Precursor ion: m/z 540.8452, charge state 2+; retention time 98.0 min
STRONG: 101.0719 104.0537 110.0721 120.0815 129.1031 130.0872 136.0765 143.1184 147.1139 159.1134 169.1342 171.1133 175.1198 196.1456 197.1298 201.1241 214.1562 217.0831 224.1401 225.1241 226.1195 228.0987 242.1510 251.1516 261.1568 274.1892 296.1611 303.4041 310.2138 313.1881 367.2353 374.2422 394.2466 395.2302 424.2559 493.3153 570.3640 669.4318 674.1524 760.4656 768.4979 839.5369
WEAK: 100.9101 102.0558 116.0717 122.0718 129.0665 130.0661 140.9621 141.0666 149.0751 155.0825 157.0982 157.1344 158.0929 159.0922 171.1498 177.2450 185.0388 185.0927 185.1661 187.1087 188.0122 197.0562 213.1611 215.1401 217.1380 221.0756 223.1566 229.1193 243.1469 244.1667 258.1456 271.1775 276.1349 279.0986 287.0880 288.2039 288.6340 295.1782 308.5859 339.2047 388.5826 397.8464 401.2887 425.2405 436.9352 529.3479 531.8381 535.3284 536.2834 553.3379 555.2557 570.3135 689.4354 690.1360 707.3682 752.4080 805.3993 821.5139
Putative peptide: QLAVVPVLNK [high]
Chemical formula: C50H89N13O13 | Intensity explained: 43% | Bond coverage: 7 of 9 | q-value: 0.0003 | Observed mass: 1079.676 Da
Interpreted peaks:
147.1139,y1+
261.1568,y2+
374.2422,y3+
570.3640,y5+
669.4318,y6+
768.4979,y7+
839.5369,y8+
242.1510,b2+
313.1881,b3+
129.1031,y1-H2O+
130.0872,y1-NH3+
243.1469,y2-H2O+
553.3379,y5-NH3+
224.1401,b2-H2O+
225.1241,b2-NH3+
295.1782,b3-H2O+
296.1611,b3-NH3+
394.2466,b4-H2O+
395.2302,b4-NH3+
493.3153,b5-H2O+
689.4354,b7-H2O+
101.0719,a1+
214.1562,a2+
531.8381,precursor-H2O++
310.2138,int(PVL)
367.2353,int(AVVP)
424.2559,int(PVLN)

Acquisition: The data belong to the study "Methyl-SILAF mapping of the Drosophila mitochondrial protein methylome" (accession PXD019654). Organism of origin: Drosophila melanogaster. Digestion of the proteins employed trypsin. Precursor fragmentation: HCD.